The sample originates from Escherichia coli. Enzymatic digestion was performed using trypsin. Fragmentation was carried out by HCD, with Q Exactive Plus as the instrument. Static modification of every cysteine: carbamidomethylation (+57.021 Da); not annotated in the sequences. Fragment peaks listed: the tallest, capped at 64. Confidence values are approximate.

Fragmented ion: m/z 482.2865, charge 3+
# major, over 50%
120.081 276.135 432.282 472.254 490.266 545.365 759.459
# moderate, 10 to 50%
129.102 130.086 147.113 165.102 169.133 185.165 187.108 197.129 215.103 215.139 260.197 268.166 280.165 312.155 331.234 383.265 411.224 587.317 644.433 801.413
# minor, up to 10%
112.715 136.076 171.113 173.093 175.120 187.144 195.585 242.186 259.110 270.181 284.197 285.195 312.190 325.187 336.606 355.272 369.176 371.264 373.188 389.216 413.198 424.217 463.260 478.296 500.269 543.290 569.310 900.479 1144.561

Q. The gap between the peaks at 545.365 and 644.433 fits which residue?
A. Between the peaks lies a gap of 99.068, matching valine (V), for which the residue mass is 99.068.

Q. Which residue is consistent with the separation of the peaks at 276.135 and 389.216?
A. The observed gap, 113.081, agrees with the residue mass of leucine or isoleucine (L/I), 113.084.

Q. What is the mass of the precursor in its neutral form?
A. 1443.838 Da, calculated as (m/z − 1.00728) × 3.

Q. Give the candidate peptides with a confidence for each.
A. FQLTPVDVITAIK (near certain, 99%)

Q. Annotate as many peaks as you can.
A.
147.113	y1
260.197	y2
331.234	y3
432.282	y4
545.365	y5
644.433	y6
759.459	y7
478.296	y9^2
276.135	b2
389.216	b3
490.266	b4
587.317	b5
801.413	b7
900.479	b8
129.102	y1-H2O
130.086	y1-NH3
242.186	y2-H2O
259.110	b2-NH3
472.254	b4-H2O
569.310	b5-H2O
169.133	PV-CO internal
173.093	TA internal
187.108	VD-CO internal
187.144	LT-CO internal
197.129	PV internal
215.103	VD internal
215.139	LT internal
312.155	PVD internal
312.190	LTP internal
411.224	PVDV internal
120.081	Imm-F